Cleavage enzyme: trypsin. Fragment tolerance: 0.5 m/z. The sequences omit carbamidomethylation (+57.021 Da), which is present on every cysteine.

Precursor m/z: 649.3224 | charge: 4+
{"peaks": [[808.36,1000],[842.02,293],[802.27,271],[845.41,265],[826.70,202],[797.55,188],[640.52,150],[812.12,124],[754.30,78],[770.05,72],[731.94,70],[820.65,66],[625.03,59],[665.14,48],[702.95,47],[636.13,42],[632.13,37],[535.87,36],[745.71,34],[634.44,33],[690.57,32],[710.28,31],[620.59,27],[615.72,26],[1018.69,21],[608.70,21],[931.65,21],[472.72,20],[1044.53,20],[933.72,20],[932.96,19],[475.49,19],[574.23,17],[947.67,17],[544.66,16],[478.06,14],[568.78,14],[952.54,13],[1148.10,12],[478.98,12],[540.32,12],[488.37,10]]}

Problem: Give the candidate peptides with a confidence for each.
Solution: ATDNSIKEIDQMIADKEKDIMSV (near certain, 99%)

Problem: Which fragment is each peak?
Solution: {"625.03": "y11²⁺", "690.57": "y12²⁺", "731.94": "y19³⁺", "754.30": "y13²⁺", "797.55": "b21³⁺", "802.27": "y21-H2O³⁺", "808.36": "y21³⁺", "812.12": "y14²⁺", "826.70": "b22³⁺", "842.02": "y22³⁺"}